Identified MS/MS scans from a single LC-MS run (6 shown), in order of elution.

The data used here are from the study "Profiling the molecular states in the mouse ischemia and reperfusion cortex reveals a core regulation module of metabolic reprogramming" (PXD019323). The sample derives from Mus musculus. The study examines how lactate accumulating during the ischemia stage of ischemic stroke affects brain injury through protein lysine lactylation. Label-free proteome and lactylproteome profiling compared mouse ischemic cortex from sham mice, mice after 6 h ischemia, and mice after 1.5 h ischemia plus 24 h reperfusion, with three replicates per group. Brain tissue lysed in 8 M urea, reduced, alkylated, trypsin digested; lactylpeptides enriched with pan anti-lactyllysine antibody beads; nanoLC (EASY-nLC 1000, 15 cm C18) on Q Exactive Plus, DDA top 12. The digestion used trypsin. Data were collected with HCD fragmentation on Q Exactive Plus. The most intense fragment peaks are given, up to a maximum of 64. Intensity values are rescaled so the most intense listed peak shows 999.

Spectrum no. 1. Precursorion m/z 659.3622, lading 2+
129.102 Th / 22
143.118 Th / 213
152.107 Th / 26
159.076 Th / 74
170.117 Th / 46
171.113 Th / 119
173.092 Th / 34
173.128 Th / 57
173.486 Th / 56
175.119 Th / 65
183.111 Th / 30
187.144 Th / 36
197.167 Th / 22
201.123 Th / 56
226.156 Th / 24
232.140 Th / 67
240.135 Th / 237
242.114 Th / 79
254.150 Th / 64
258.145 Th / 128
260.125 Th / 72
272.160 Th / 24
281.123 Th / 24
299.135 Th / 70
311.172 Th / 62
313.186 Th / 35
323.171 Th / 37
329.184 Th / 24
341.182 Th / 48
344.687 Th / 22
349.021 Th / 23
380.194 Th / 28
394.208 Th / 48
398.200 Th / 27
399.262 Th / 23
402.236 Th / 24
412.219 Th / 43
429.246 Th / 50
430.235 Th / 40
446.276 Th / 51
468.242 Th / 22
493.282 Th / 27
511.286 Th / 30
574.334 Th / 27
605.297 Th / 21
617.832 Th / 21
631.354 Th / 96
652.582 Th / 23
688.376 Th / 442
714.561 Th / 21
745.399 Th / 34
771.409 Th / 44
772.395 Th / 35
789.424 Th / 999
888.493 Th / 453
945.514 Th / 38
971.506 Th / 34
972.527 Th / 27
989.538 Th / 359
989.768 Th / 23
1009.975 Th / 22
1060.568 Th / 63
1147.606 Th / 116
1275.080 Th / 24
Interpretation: GLSATVTGGQK[+86.0368]GR
Certainty: probable
Chemical formula: C54H96N18O20
Explained intensity: 81%
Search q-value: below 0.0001
Peak annotations:
  143.12 a2
  159.08 internal SA
  171.11 b2
  173.09 internal AT
  173.13 internal LS-CO
  175.12 y1
  183.11 internal LS-H2O
  201.12 internal LS
  232.14 y2
  240.14 b3-H2O
  242.11 internal SAT-H2O
  258.15 b3
  260.13 internal SAT
  272.16 internal K[+86.0368]G
  311.17 b4-H2O
  329.18 b4
  344.69 y6²⁺
  402.24 a5
  412.22 b5-H2O
  429.25 y3-NH3
  430.24 b5
  446.28 y3
  511.29 b6-H2O
  574.33 y4
  631.35 y5
  688.38 y6
  771.41 y7-H2O
  772.40 y7-NH3
  789.42 y7
  888.49 y8
  972.53 y9-NH3
  989.54 y9
  1060.57 y10
  1147.61 y11

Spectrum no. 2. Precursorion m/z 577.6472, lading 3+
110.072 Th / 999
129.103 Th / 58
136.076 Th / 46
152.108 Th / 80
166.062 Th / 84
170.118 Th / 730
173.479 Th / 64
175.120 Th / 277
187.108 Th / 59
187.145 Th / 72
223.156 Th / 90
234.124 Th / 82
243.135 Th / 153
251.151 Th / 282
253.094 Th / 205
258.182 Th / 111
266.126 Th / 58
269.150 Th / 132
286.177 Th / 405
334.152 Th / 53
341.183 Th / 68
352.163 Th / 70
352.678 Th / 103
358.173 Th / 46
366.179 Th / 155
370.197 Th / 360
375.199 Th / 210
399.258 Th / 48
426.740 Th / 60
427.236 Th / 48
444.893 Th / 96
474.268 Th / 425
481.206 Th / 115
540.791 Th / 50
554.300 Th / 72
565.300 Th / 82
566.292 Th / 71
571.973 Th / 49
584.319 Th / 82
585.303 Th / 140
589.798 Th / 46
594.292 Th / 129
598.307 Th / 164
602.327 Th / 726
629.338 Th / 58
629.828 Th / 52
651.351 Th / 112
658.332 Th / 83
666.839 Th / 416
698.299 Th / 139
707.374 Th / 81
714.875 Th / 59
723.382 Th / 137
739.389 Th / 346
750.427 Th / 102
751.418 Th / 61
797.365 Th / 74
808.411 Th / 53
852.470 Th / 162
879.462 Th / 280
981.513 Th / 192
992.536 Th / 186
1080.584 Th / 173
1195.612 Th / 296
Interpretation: AK[+86.0368]LHDVELHQVAER
Certainty: probable
Chemical formula: C75H123N23O24
Explained intensity: 78%
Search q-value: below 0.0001
Peak annotations:
  110.07 imm(H)
  175.12 y1
  223.16 internal LH-CO
  243.14 internal EL
  251.15 internal LH
  253.09 internal HD
  258.18 a2
  266.13 internal HQ
  269.15 b2-NH3
  286.18 b2
  352.16 internal HDV
  358.17 y3-NH3
  366.18 internal LHD
  370.20 y6²⁺
  375.20 y3
  399.26 b3
  426.74 y7²⁺
  444.89 y11³⁺
  474.27 y4
  481.21 internal HDVE
  540.79 y9²⁺
  565.30 b9²⁺
  571.97 prec-NH3³⁺
  584.32 y5-H2O
  585.30 y5-NH3
  589.80 y10-NH3²⁺
  598.31 y10²⁺
  602.33 y5
  629.34 b10²⁺
  651.35 b5
  658.33 y11-NH3²⁺
  666.84 y11²⁺
  714.88 y12-NH3²⁺
  723.38 y12²⁺
  739.39 y6
  750.43 b6
  852.47 y7
  879.46 b7
  981.51 y8
  992.54 b8
  1080.58 y9
  1195.61 y10

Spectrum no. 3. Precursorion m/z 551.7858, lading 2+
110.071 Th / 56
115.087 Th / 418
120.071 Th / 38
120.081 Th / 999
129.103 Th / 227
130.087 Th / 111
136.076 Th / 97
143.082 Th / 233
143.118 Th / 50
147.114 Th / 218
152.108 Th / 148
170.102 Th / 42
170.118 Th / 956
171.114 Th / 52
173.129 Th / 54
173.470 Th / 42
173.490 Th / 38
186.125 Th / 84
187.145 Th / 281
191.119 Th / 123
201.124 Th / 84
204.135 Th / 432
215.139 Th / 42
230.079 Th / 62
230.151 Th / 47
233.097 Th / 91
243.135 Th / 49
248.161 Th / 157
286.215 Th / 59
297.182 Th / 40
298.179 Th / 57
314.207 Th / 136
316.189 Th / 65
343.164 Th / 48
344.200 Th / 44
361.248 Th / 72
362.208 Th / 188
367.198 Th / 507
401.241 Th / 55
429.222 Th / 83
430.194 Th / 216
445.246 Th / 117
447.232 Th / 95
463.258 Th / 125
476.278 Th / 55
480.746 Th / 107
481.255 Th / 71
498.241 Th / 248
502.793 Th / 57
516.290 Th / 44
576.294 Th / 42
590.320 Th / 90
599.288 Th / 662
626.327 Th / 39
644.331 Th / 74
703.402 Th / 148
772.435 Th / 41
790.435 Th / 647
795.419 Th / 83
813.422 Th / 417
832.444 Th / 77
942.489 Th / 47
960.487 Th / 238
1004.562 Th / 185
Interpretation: AAFK[+86.0368]TMYGK
Certainty: probable
Chemical formula: C51H79N11O14S
Explained intensity: 55%
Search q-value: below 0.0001
Peak annotations:
  115.09 a2
  120.08 imm(F)
  129.10 y1-H2O
  130.09 y1-NH3
  136.08 imm(Y)
  143.08 b2
  147.11 y1
  186.13 y2-H2O
  204.14 y2
  233.10 internal TM
  298.18 internal K[+86.0368]T-H2O
  316.19 internal K[+86.0368]T
  362.21 internal FK[+86.0368]
  367.20 y3
  445.25 internal FK[+86.0368]T-H2O
  447.23 internal K[+86.0368]TM
  463.26 internal FK[+86.0368]T
  480.75 y7²⁺
  498.24 y4
  599.29 y5
  813.42 y6
  960.49 y7

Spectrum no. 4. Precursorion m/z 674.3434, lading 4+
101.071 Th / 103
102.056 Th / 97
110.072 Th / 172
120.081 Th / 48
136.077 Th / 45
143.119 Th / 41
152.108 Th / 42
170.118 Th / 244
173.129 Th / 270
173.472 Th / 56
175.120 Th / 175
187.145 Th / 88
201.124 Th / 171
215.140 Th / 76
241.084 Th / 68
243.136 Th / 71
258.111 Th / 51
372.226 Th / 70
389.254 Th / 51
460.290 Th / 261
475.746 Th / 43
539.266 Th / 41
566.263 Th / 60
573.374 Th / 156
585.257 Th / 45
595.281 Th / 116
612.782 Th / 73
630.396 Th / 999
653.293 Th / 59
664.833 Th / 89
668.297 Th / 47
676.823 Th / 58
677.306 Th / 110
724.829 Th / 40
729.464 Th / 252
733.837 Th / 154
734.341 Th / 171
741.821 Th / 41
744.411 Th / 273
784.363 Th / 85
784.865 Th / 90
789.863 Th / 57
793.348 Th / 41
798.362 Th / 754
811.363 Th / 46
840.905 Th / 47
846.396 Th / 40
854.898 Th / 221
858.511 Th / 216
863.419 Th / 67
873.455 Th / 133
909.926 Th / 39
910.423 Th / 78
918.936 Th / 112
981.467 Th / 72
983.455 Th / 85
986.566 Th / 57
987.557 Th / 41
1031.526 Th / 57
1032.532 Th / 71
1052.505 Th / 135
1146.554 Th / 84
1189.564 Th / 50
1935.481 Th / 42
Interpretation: LEEGHSSAVAAHYNELQEVGLAK[+86.0368]R
Certainty: probable
Chemical formula: C116H184N34O40
Explained intensity: 67%
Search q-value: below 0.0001
Peak annotations:
  101.07 imm(Q)
  102.06 imm(E)
  110.07 imm(H)
  136.08 imm(Y)
  175.12 y1
  215.14 a2
  243.14 b2
  258.11 internal QE
  372.23 y2-NH3
  389.25 y2
  460.29 y3
  566.26 b5
  573.37 y4
  595.28 b12²⁺
  630.40 y5
  653.29 b6
  676.82 b13²⁺
  724.83 b14-H2O²⁺
  729.46 y6
  733.84 b14²⁺
  734.34 b14²⁺ isotope
  793.35 b8-H2O
  798.36 b15²⁺
  811.36 b8
  846.40 b16-NH3²⁺
  854.90 b16²⁺
  858.51 y7
  909.93 b17-H2O²⁺
  910.42 b9
  918.94 b17²⁺
  981.47 b10
  983.46 b18²⁺
  986.57 y8
  1052.51 b11
  1189.56 b12

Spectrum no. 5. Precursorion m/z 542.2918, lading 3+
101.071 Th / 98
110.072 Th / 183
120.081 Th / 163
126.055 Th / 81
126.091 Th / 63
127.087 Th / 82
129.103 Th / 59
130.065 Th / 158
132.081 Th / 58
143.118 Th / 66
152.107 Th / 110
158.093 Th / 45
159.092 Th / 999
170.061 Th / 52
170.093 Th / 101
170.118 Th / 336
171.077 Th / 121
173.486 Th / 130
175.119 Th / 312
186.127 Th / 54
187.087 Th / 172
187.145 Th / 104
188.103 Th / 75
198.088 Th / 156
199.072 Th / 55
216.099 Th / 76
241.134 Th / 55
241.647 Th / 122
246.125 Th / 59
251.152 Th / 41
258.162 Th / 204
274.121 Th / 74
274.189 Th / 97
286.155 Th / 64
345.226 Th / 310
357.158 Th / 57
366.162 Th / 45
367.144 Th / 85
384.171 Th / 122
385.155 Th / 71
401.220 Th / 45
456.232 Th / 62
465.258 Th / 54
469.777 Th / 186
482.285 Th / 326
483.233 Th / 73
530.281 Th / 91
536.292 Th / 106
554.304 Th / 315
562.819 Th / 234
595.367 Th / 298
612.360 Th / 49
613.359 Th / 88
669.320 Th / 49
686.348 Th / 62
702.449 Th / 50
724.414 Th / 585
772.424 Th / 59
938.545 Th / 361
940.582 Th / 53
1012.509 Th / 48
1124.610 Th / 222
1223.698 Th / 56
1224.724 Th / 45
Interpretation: QSWVWK[+86.0368]ELHAVR
Certainty: probable
Chemical formula: C76H113N21O19
Explained intensity: 66%
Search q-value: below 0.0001
Peak annotations:
  101.07 a1
  110.07 imm(H)
  158.09 y1-NH3
  159.09 imm(W)
  175.12 y1
  188.10 a2
  198.09 b2-H2O
  199.07 b2-NH3
  216.10 b2
  241.65 y4²⁺
  246.13 internal SW-CO
  251.15 internal LH
  258.16 internal WV-CO
  274.12 internal SW
  274.19 y2
  286.16 internal WV
  345.23 y3
  384.17 b3-H2O
  385.16 b3-NH3
  401.22 internal WK[+86.0368]
  465.26 y4-NH3
  469.78 y7²⁺
  482.29 y4
  483.23 b4-H2O
  536.29 prec-H2O³⁺
  554.30 y8-NH3²⁺
  562.82 y8²⁺
  595.37 y5
  669.32 b5-H2O
  724.41 y6
  938.55 y7
  1223.70 y9

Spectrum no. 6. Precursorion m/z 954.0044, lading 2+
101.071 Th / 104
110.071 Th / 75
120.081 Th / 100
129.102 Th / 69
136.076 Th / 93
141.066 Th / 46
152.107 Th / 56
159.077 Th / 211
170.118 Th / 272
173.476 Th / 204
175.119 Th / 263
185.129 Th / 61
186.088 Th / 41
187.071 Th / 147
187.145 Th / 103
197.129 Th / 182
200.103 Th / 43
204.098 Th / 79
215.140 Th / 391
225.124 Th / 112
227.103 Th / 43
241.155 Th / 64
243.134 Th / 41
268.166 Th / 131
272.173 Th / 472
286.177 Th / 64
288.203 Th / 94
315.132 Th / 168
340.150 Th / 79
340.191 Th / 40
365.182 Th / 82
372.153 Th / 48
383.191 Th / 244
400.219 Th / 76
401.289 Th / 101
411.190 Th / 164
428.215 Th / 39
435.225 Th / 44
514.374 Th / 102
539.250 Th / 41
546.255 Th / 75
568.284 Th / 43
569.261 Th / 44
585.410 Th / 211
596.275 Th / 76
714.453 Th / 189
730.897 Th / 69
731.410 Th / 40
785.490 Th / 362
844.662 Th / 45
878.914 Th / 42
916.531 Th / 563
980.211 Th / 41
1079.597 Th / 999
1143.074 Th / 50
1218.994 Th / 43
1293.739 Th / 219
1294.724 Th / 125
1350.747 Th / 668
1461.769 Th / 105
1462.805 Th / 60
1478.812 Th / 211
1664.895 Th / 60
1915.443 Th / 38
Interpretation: EIDAQGK[+86.0368]YMAEALLLR
Certainty: probable
Chemical formula: C84H139N21O27S
Explained intensity: 67%
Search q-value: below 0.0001
Peak annotations:
  101.07 imm(Q)
  136.08 imm(Y)
  159.08 internal DA-CO
  175.12 y1
  185.13 internal AL
  186.09 internal QG
  187.07 internal DA
  200.10 internal AQ
  215.14 a2
  225.12 b2-H2O
  243.13 b2
  288.20 y2
  315.13 internal DAQ
  340.15 b3-H2O
  372.15 internal DAQG
  400.22 internal QGK[+86.0368]
  401.29 y3
  411.19 b4-H2O
  428.22 internal IDAQ
  435.23 internal GK[+86.0368]Y
  514.37 y4
  539.25 b5-H2O
  585.41 y5
  596.28 b6-H2O
  714.45 y6
  730.90 y12-H2O²⁺
  785.49 y7
  916.53 y8
  1079.60 y9
  1293.74 y10
  1350.75 y11
  1461.77 y12-NH3
  1478.81 y12